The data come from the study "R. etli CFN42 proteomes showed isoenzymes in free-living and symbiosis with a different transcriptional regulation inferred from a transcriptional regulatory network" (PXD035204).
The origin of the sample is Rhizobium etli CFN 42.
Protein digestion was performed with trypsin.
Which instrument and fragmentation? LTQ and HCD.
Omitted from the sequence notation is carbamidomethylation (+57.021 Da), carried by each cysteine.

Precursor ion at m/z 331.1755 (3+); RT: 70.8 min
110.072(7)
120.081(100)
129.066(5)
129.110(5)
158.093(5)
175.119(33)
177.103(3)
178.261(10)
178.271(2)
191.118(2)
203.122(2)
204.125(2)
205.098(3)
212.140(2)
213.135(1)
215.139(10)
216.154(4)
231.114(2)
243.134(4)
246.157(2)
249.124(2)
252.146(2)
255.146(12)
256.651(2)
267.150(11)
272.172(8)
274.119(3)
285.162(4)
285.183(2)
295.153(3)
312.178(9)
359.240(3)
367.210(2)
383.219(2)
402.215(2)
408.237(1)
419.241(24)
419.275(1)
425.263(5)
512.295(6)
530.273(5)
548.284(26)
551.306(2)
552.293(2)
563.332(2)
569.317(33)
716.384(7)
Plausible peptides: {"GAFFGSLHR": "99%"}
Mods: none; Chemical formula: C46H66N14O11; Share of listed intensity explained: 60%; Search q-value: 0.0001; From protein: Hypothetical conserved protein (RHE_CH01470, Q2KA63); Taxon: Rhizobium etli; Stretches of unproven order: G1-A2
Peak labels:
  175.119 y1
  312.178 y2
  425.263 y3
  213.135 y3²⁺
  512.295 y4
  256.651 y4²⁺
  569.317 y5
  285.162 y5²⁺
  716.384 y6
  129.066 b2
  158.093 y1-NH3
  295.153 y2-NH3
  408.237 y3-NH3
  551.306 y5-H2O
  552.293 y5-NH3
  177.103 internal FG-CO
  205.098 internal FG
  110.072 imm H
  120.081 imm F